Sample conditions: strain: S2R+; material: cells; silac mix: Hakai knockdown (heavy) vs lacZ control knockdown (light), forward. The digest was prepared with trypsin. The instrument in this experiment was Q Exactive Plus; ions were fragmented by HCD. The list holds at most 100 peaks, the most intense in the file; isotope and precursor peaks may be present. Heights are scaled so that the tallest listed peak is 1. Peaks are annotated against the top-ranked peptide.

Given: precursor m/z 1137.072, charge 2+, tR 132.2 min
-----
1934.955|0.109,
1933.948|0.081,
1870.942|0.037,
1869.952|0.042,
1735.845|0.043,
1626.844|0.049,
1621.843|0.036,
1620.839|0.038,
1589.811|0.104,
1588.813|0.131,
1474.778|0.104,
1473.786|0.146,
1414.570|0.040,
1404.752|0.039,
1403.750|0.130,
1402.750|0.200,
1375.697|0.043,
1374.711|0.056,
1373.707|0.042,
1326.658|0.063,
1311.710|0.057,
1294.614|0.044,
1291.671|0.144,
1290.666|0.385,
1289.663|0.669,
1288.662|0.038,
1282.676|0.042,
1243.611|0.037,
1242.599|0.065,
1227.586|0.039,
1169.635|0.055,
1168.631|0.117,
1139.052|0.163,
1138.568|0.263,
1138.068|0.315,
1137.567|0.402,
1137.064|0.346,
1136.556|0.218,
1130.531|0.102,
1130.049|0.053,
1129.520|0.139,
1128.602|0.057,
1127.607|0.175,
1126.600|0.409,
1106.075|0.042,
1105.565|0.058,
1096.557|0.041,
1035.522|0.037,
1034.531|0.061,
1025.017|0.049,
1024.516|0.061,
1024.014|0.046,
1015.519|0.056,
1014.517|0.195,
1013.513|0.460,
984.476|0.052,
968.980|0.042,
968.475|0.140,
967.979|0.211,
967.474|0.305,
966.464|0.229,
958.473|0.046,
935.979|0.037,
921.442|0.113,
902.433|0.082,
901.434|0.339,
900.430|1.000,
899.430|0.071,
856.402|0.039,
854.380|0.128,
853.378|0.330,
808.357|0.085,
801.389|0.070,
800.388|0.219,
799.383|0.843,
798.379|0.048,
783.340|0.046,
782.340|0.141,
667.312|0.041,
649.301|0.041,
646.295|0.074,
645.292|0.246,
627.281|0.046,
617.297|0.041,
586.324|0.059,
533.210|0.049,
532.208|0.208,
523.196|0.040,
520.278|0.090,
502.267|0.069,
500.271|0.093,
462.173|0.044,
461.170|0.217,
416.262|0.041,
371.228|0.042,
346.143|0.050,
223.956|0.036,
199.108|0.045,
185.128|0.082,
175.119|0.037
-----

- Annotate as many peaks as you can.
  * 185.128 = y1+ +R[+10.0083]
* 371.228 = y3+ +SV
* 500.271 = y4+ +E
* 799.383 = y7+ +PSD
* 900.430 = y8+ +T
* 1013.513 = y9+ +I
* 1126.600 = y10+ +L
* 1289.663 = y11+ +Y
* 1402.750 = y12+ +I
* 1473.786 = y13+ +A
* 1588.813 = y14+ +D
* 1735.845 = y15+ +M[+15.9949]
* 1933.948 = y17+ +PT
* 967.474 = y17++
* 1024.014 = y18++ +L
* 984.476 = b9+
* 1373.707 = b12+ +YLI
* 1869.952 = y17-CH4SO+
* 958.473 = y17-H2O++
* 520.278 = b5-H2O+
* 667.312 = b6-H2O+
* 782.340 = b7-H2O+
* 853.378 = b8-H2O+
* 966.464 = b9-H2O+
* 1129.520 = b10-H2O+
* 1242.599 = b11-H2O+
* 199.108 = a2+
* 1137.064 = p++
* 346.143 = internal PTM[+15.9949]
* 461.170 = internal PTM[+15.9949]D
* 532.208 = internal PTM[+15.9949]DA
* 645.292 = internal PTM[+15.9949]DAI
* 462.173 = internal PTM[+15.9949]D iso1
* 533.210 = internal PTM[+15.9949]DA iso1
* 646.295 = internal PTM[+15.9949]DAI iso1
* 783.340 = b7-H2O+ iso1
* 800.388 = y7+ iso1
* 801.389 = y7+ iso2
* 854.380 = b8-H2O+ iso1
* 901.434 = y8+ iso1
* 902.433 = y8+ iso2
* 967.979 = y17++ iso1
* 968.475 = y17++ iso2
* 968.980 = y17++ iso3
* 1014.517 = y9+ iso1
* 1015.519 = y9+ iso2
* 1024.516 = y18++ iso1
* 1025.017 = y18++ iso2
* 1127.607 = y10+ iso1
* 1128.602 = y10+ iso2
* 1130.531 = b10-H2O+ iso1
* 1137.567 = p++ iso1
* 1138.068 = p++ iso2
* 1138.568 = p++ iso3
* 1243.611 = b11-H2O+ iso1
* 1290.666 = y11+ iso1
* 1291.671 = y11+ iso2
* 1374.711 = b12+ iso1
* 1403.750 = y12+ iso1
* 1404.752 = y12+ iso2
* 1474.778 = y13+ iso1
* 1589.811 = y14+ iso1
* 1870.942 = y17-CH4SO+ iso1
* 1934.955 = y17+ iso1

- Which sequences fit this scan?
  EPLPTM[+15.9949]DAIYLITPSDESVR[+10.0083] (confidence 99%)

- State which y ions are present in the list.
  y1, y3, y4, y7, y8, y9, y10, y11, y12, y13, y14, y15, y17 and y18.

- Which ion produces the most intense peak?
  You are looking at y8+ at m/z 900.430, which corresponds to the last 8 residues (TPSDESVR), charge 1+.

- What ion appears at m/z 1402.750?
  It is y12+ at m/z 1402.750: the last 12 residues (IYLITPSDESVR), charge 1+.